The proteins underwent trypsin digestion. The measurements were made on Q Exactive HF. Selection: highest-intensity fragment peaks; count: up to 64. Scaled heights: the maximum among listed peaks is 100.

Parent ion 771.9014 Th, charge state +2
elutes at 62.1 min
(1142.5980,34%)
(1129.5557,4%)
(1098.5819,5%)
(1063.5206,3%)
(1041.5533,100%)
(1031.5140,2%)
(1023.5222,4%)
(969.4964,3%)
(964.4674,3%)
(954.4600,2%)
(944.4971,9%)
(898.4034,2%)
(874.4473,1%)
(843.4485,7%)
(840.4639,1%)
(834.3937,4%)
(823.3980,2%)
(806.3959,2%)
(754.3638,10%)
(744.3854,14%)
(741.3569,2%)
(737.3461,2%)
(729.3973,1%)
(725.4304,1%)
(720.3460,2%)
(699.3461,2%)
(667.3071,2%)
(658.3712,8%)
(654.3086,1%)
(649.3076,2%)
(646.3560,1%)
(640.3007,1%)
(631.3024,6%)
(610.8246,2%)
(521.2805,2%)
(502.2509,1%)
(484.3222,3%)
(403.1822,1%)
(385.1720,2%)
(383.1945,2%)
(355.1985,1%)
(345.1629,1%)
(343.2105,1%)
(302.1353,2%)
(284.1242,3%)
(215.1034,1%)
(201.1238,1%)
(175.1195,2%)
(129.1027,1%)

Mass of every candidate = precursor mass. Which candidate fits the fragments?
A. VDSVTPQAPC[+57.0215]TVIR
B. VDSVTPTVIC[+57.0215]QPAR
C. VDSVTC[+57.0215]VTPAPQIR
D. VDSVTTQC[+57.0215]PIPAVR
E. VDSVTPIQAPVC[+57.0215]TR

The answer is VDSVTPTVIC[+57.0215]QPAR, option B.

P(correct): 99%
Peak identities:
  175.1195 y1
  201.1238 internal-VT
  215.1034 b2
  284.1242 b3-H2O
  302.1353 b3
  343.2105 y3
  383.1945 b4-H2O
  403.1822 internal-DSVT
  502.2509 b5
  521.2805 y9++
  631.3024 y5
  699.3461 internal-PTVIC[+57.0215]Q
  744.3854 y6
  843.4485 y7
  944.4971 y8
  1041.5533 y9
  1142.5980 y10